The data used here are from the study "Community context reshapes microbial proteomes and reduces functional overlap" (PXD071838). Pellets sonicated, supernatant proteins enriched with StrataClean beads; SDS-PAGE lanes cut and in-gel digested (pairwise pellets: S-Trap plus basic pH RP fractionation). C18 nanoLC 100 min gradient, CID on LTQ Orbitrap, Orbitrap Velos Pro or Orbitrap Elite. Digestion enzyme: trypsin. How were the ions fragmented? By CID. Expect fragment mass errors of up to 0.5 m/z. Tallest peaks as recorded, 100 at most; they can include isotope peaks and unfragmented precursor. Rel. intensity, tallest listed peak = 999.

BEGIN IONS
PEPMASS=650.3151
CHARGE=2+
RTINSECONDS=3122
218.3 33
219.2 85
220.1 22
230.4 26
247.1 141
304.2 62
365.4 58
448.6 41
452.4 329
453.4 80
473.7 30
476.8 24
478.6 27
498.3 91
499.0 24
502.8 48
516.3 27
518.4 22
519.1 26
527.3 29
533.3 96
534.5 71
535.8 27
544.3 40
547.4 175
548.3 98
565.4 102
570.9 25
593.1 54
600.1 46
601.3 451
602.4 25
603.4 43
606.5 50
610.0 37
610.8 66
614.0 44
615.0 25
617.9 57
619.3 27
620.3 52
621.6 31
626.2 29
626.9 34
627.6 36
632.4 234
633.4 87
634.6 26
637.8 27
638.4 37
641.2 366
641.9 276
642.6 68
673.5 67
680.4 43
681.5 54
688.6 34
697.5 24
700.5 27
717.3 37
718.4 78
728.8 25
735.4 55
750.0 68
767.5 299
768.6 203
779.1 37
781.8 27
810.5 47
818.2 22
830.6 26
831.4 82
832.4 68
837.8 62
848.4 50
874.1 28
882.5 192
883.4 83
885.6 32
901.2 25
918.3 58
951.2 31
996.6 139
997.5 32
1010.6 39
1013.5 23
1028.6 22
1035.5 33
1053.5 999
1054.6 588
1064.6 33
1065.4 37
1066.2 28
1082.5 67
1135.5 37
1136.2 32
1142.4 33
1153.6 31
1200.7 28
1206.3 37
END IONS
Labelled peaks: 218.3 = y2 +AK, 365.4 = y3 +F, 452.4 = y4 +S, 565.4 = y5 +I, 680.4 = y6 +D, 767.5 = y7 +S, 882.5 = y8 +D, 996.6 = y9 +N, 1053.5 = y10 +G, 1200.7 = y11 +F, 247.1 = b2 +VF, 304.2 = b3 +G, 533.3 = b5 +ND, 620.3 = b6 +S, 735.4 = b7 +D, 848.4 = b8 +I, 1082.5 = b10 +SF, 1153.6 = b11 +A, 547.4 = y5-H2O, 516.3 = b5-NH3, 603.4 = b6-NH3, 717.3 = b7-H2O, 718.4 = b7-NH3, 831.4 = b8-NH3, 1064.6 = b10-H2O, 219.2 = a2, 641.2 = parent-H2O^2, 453.4 = y4 M+1, 883.4 = y8 M+1, 997.5 = y9 M+1, 1054.6 = y10 M+1
Putative peptide: VFGNDSDISFAK
ID confidence: 0.99
Close rivals: none
PTMs: none; Calculated mass: 1298.6143 Da; Precursor error: +1.1 ppm; Matched intensity: 55%; Backbone bonds with an ion: 11 of 11; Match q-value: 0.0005; Protein match: Beta-galactosidase (SAMN02745229_02533, A0A1M5ZPK9); Location: 777-788; Residues whose order the peaks leave open: none